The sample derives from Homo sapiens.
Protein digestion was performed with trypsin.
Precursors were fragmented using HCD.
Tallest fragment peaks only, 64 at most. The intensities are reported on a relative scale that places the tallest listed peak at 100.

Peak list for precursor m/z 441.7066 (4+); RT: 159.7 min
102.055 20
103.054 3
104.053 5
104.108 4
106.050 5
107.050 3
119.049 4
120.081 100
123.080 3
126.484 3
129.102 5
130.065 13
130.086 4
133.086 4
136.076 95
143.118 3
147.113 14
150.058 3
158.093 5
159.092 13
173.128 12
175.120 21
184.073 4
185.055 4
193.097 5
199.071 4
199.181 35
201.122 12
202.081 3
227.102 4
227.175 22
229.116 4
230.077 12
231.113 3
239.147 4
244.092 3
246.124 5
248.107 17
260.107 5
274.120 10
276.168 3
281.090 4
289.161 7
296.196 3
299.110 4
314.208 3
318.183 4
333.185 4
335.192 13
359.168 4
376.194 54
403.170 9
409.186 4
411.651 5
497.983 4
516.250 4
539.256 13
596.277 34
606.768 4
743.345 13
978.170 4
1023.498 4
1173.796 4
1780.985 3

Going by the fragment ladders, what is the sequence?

Taking the precursor at m/z 441.7066 with its charge of 4+, we get a neutral mass of 1762.797 Da.

y series, reading in from the C-terminus, initial value water plus a proton (19.018):
y1 175.120: +156.102 = R
y2 289.161: +114.041 = N
y3 376.194: +87.033 = S
y4 539.256: +163.062 = Y
y5 596.277: +57.021 = G
y6 743.345: +147.068 = F
The last y ion falls 1020.46 short of MH+, which corresponds to an open gap

Here is the b series, read from the N-terminus and starting from a proton (1.007):
b2 227.175: +226.168 = perhaps L/I + L/I
b3 314.208: +87.033 = S

Joining the ladders at b 314.208 and y 743.345: 707.26 = an open gap

Sequence with mass gaps: {226.168}S{707.26}FGYSNR.

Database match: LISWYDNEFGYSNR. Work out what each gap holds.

LI accounts for the 226.168 gap (calc. 226.168).
WYDNE accounts for the 707.26 gap (calc. 707.255).
The whole peptide comes to 1762.795 Da, against 1762.797 measured.

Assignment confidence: almost certain, 99%
Assignments: 175.120 is y1, 289.161 is y2, 376.194 is y3, 539.256 is y4, 596.277 is y5, 743.345 is y6, 227.175 is b2, 314.208 is b3, 158.093 is y1-NH3, 359.168 is y3-NH3, 296.196 is b3-H2O, 199.181 is a2, 173.128 is internal IS-CO, 184.073 is internal SN-H2O, 201.122 is internal IS, 202.081 is internal SN, 230.077 is internal DN, 244.092 is internal NE, 246.124 is internal SW-CO, 274.120 is internal SW, 102.055 is imm E, 120.081 is imm F, 136.076 is imm Y, 159.092 is imm W